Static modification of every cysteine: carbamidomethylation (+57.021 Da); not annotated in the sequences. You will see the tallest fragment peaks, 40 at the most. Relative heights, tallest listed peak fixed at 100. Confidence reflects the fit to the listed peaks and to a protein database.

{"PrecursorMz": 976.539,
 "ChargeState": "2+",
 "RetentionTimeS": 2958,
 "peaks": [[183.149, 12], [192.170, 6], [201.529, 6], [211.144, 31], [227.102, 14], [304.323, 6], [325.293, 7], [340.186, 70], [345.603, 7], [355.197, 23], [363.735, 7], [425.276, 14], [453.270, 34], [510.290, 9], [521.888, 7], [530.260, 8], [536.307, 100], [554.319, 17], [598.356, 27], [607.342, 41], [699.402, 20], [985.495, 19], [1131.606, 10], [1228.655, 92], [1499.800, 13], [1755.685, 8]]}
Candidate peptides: {"[Delta:H(2)C(2)]-IAELTAVPGIFDTPEKPK": "40%"}
Measured neutral mass: 1951.063 Da
Matched peaks:
ion	m/z
a2	183.15
b2	211.14
PE internal	227.10
b3	340.19
PEK internal	355.20
a4	425.28
b4	453.27
PGIFD internal	530.26
b5-H2O	536.31
b5	554.32
y5	598.36
b6-H2O	607.34
y6	699.40
y10	1131.61
y11	1228.66
y14	1499.80

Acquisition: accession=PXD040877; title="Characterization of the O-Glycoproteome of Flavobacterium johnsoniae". Taxon: Flavobacterium johnsoniae UW101. Experimental condition: strain: UW101; extract: SDS-PAGE gel bands, trypsin digest. Proteolysis was carried out with trypsin. Which instrument? Orbitrap Fusion Lumos.